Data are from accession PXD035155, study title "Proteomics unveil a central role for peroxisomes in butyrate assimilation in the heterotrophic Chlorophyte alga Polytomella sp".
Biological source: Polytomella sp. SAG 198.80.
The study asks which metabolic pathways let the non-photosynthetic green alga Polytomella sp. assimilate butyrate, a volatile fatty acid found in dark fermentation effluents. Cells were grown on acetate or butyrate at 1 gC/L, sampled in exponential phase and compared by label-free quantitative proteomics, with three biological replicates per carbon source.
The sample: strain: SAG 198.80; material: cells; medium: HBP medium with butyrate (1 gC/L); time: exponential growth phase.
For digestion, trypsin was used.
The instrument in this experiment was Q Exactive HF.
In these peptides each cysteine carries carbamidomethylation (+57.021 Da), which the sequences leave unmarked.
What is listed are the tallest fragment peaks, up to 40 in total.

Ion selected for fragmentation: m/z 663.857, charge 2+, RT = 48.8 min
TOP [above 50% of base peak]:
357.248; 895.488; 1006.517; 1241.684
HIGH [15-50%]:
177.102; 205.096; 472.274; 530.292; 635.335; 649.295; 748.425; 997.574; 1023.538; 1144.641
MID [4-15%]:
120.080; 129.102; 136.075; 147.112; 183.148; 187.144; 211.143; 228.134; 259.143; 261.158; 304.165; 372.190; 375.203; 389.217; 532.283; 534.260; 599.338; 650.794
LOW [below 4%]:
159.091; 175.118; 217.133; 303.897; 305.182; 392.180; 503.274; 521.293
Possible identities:
#1 GFVQFIYDPIK (confidence 0.99)
Chemical formula: C66H95N13O16 | Calculated monoisotopic mass: 1325.7020 Da | Matched intensity: 66% | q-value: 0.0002 | Source protein: Elongation factor Tu, chloroplastic (PPAR00522_LOCUS3207, A0A6U0UDS7) | Measured neutral mass: 1325.699 Da
Interpreted peaks:
  895.488 y7
  357.248 y3
  1006.517 y8-NH3
  635.335 y5
  748.425 y6
  1023.538 y8
  472.274 y4
  205.096 b2
  177.102 a2
  120.080 immonium F
  304.165 b3
  147.112 y1
  228.134 int. VQ
  136.075 immonium Y
  183.148 int. PI-CO
  129.102 y1-H2O
  211.143 int. PI
  261.158 int. FI
  389.217 int. QFI
  375.203 int. FVQ
  503.274 y8-H2O^2+
  392.180 int. IYD